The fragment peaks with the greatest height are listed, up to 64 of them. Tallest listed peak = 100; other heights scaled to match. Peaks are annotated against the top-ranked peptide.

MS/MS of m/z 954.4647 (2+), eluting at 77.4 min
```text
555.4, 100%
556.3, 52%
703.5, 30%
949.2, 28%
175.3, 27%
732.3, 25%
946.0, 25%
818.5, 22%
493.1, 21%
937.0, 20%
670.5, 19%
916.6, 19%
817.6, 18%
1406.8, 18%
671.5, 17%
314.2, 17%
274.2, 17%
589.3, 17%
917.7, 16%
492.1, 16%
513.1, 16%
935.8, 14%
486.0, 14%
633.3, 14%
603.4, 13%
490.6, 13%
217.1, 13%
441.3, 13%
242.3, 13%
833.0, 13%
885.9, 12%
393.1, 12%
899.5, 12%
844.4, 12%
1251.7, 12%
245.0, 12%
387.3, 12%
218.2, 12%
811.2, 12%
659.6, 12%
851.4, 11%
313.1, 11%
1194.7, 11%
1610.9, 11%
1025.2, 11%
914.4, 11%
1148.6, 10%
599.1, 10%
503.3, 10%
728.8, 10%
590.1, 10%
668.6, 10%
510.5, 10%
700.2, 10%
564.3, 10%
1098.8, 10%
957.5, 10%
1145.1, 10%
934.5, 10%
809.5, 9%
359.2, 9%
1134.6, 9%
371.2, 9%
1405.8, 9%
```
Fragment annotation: 175.3 -> y1 | 274.2 -> y2 | 359.2 -> b3 | 387.3 -> y3 | 503.3 -> b5 | 555.4 -> y5 | 670.5 -> y6 | 703.5 -> y13²⁺ | 817.6 -> y7 | 844.4 -> b9-NH3 | 916.6 -> y8 | 1194.7 -> y10 | 1251.7 -> y11 | 1405.8 -> y13
Peptide matches: {"MLNSGPGGM(+15.99)MVFDPALVR": "65%", "MLNSGPGGMM(+15.99)VFDPALVR": "35%"}
The site of the modification is ambiguous.
Precursor neutral mass: 1906.915 Da

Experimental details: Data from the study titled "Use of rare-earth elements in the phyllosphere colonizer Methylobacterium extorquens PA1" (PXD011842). Sample species: Methylorubrum extorquens PA1. Sample conditions: strain: PA1; material: bacterial cells; setting: in planta (Arabidopsis thaliana phyllosphere). Protease: trypsin. Fragment spectra were generated by HCD and measured on Orbitrap Fusion. Fragment tolerance: 0.5 m/z.